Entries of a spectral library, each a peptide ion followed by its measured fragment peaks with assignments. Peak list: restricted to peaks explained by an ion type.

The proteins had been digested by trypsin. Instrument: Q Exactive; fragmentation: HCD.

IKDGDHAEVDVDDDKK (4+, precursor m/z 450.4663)
129.102	100	y1-H2O
129.594	9	y2-NH3^2
130.086	23	y1-NH3
147.112	31	y1
187.107	9	y3-NH3^2
195.620	8	y3^2
242.185	7	b2
244.127	7	y4-H2O^2
253.133	9	y4^2
275.207	24	y2
360.179	8	y6^2
390.235	11	y3
433.706	21	b8^2
505.260	17	y4
540.750	33	b10^2
602.275	8	y5-H2O
620.288	43	y5
719.351	9	y6
779.333	7	y14^2
834.381	13	y7
Confidence: 99%